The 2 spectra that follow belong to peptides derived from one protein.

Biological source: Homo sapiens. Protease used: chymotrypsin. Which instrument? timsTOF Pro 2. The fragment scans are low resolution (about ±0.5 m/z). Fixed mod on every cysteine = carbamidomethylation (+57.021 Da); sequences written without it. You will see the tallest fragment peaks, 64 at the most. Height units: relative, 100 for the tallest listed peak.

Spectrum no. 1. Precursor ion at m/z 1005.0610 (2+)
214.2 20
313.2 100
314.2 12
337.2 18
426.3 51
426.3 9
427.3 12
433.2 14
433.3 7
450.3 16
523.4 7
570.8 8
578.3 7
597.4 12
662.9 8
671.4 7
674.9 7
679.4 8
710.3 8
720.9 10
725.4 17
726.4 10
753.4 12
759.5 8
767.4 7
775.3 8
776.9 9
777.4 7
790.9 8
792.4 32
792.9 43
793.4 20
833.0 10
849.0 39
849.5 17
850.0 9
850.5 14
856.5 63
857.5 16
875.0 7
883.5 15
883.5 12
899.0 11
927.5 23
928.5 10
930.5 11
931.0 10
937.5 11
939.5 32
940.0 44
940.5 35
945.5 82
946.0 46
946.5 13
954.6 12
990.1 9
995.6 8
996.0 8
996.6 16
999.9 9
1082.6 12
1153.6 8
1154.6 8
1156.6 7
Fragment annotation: 759.5 = y7; 856.5 = y8; 927.5 = y9; 578.3 = y11²⁺; 792.4 = y15²⁺; 849.0 = y16²⁺; 214.2 = b2; 313.2 = b3; 426.3 = b4; 523.4 = b5; 753.4 = b7; 1082.6 = b10; 1153.6 = b11; 939.5 = b18²⁺; 671.4 = y6-NH3; 725.4 = a7; 996.0 = precursor-H2O²⁺; 857.5 = y8 isotope; 928.5 = y9 isotope
Suggested sequence: NVVLPTETEVAPAKDVTLL
Confidence: near certain

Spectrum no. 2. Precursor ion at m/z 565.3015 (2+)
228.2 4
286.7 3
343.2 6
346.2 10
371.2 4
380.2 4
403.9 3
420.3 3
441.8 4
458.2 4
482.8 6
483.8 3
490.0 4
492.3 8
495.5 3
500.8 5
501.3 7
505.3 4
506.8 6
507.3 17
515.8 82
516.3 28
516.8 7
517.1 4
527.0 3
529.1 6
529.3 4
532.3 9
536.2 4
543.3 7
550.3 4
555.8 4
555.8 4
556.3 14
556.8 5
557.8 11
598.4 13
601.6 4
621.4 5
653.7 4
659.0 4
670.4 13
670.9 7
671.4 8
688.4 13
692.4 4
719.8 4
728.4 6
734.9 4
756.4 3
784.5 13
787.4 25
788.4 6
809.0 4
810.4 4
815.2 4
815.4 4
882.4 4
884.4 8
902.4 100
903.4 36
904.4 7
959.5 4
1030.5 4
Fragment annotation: 346.2 = y3; 532.3 = y4; 688.4 = y5; 787.4 = y6; 902.4 = y7; 1030.5 = y8; 515.8 = y8²⁺; 228.2 = b2; 343.2 = b3; 598.4 = b5; 784.5 = b6; 670.4 = y5-H2O; 884.4 = y7-H2O; 556.3 = precursor-H2O²⁺; 788.4 = y6 isotope; 903.4 = y7 isotope
Suggested sequence: VKDVRWPTE
Confidence: near certain

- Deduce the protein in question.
  Microtubule-associated protein 4 (MAP4, P27816).

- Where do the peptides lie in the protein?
  VKDVRWPTE (317-325), NVVLPTETEVAPAKDVTLL (333-351).

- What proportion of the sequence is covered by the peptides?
  The coverage comes to 28 of 1152 residues, or 2%.